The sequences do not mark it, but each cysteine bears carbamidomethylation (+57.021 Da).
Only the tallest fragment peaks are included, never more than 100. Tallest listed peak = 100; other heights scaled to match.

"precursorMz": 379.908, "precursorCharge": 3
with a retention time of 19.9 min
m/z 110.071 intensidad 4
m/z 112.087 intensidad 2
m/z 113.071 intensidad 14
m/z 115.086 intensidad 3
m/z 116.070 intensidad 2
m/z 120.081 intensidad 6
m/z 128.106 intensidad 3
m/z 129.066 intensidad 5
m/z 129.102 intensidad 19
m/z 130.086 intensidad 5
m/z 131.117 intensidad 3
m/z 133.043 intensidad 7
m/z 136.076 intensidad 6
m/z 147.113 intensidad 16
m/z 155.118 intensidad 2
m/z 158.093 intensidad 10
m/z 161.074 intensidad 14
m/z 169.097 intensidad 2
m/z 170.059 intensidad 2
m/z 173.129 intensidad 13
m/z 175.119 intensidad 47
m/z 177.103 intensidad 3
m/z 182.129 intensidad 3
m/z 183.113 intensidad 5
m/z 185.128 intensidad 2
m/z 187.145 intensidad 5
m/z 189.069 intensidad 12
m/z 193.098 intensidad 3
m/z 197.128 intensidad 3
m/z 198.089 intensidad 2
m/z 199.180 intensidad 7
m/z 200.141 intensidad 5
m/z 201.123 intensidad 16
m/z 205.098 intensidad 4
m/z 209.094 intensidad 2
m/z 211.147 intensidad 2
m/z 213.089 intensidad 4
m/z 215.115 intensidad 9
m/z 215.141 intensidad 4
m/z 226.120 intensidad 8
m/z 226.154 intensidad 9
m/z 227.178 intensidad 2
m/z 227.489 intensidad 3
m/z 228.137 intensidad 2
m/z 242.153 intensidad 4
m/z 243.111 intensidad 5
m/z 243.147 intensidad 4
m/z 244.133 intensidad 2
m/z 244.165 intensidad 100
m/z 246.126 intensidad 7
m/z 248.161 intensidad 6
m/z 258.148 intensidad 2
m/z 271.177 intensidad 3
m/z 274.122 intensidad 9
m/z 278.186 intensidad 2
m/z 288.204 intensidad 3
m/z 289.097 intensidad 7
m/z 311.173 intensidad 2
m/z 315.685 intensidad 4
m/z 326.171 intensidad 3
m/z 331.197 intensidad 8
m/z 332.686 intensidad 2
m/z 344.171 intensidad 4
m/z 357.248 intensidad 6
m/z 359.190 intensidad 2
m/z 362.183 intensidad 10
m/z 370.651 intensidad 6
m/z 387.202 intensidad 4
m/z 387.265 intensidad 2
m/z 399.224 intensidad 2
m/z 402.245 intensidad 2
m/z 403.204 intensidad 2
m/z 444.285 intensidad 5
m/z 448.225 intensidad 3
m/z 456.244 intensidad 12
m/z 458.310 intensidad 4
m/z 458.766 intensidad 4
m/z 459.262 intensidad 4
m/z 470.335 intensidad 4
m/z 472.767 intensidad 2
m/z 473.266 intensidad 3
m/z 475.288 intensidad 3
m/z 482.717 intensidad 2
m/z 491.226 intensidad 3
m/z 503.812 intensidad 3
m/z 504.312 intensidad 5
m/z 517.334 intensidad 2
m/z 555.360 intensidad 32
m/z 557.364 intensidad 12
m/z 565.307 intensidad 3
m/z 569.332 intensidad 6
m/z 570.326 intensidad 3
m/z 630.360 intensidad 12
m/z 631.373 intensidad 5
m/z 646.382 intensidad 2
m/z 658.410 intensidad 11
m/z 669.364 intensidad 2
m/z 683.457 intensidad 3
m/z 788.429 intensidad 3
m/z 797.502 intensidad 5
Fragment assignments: 112.087: immonium R-NH3, 158.093: y1-NH3, 175.119: y1, 242.153: b2, 271.177: y2-NH3, 278.186: y5(2+), 288.204: y2, 387.265: y3, 458.310: y4, 504.312: y9-NH3(2+), 555.360: y5, 683.457: y6, 797.502: y7
Shortlist:
  IQVNKPAVLR, probability 99%
Modifications: none
Chemical formula: C51H92N16O13
Calculated mass: 1136.7030 Da
Intensity explained: 18%
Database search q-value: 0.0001
Taxon: Bos taurus
Precursor neutral mass: 1136.702 Da

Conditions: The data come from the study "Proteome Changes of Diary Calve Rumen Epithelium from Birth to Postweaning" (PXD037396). In terms of species, the sample is from Bos taurus. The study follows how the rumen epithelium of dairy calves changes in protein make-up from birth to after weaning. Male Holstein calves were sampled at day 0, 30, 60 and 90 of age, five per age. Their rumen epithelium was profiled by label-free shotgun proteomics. Experimental condition: strain: Holstein; material: rumen epithelium. Proteins were digested with trypsin. The peptide ions were fragmented by HCD; the mass spectrometer was Q Exactive HF.